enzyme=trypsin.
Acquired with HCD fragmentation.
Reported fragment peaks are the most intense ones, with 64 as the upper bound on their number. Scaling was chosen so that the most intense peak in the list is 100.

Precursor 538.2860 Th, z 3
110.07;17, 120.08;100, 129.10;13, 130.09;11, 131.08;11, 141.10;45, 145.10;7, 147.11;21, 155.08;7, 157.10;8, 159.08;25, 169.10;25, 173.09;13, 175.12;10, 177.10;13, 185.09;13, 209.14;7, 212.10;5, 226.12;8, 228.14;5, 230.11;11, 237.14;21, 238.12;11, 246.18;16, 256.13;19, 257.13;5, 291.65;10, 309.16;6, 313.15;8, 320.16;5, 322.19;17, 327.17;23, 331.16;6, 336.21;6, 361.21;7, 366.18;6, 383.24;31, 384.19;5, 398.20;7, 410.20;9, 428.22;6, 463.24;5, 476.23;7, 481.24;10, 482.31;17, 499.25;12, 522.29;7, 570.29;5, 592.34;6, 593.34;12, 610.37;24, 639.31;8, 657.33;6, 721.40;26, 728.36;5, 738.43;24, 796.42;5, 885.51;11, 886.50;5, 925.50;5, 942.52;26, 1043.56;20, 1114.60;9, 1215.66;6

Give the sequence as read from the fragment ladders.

Given a precursor m/z of 538.2860 and a charge of 3+, the neutral mass equals 1611.836 Da.

Starting from water plus a proton (19.018), the y series reads from the C-terminus:
y1 147.11: +128.09 = K
y2 246.18: +99.07 = V
y3 383.24: +137.06 = H
y4 482.31: +99.07 = V
y5 610.37: +128.06 = Q
y6 738.43: +128.06 = Q
y7 885.51: +147.08 = F
y8 942.52: +57.01 = G
y9 1043.56: +101.04 = T
y10 1114.60: +71.04 = A
y11 1215.66: +101.06 = T
Beyond the last y ion, up to the whole peptide (MH+): 397.18 = a stretch that the mass alone does not identify

In the b series, reading runs from the N-terminus and begins at a proton (1.007):
b2 169.10: +168.09 = a gap that may be A + P (this step gives no order)
b3 256.13: +87.03 = S
b4 327.17: +71.04 = A
b5 398.20: +71.03 = A
b6 499.25: +101.05 = T
b7 570.29: +71.04 = A
b9 728.36: +158.07 = a gap that may be A + S, or G + T (this step gives no order)

Together the steps give {168.09}SAATATGFQQVHVK, with each open stretch written as its mass.

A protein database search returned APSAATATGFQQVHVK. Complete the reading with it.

The gap of 168.09 is AP, calculated 168.090.
The whole peptide comes to 1611.837 Da, against 1611.836 measured.

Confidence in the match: 98%
Assignments:
  110.07 immonium H
  120.08 immonium F
  129.10 y1-H2O
  130.09 y1-NH3
  131.08 int(SA-CO)
  141.10 a2
  145.10 int(AT-CO)
  147.11 y1
  155.08 int(AT-H2O)
  157.10 int(PS-CO)
  159.08 int(SA)
  169.10 b2
  173.09 int(AT)
  185.09 int(PS)
  209.14 int(VH-CO)
  212.10 int(SAA-H2O)
  228.14 a3
  230.11 int(SAA)
  237.14 int(VH)
  238.12 b3-H2O
  246.18 y2
  256.13 b3
  309.16 b4-H2O
  327.17 b4
  331.16 int(SAAT)
  336.21 int(VHV)
  361.21 y6-NH3(2+)
  383.24 y3
  398.20 b5
  428.22 int(PSAAT)
  481.24 b6-H2O
  482.31 y4
  499.25 b6
  522.29 y9(2+)
  570.29 b7
  593.34 y5-NH3
  610.37 y5
  721.40 y6-NH3
  728.36 b9
  738.43 y6
  885.51 y7
  925.50 y8-NH3
  942.52 y8
  1043.56 y9
  1114.60 y10
  1215.66 y11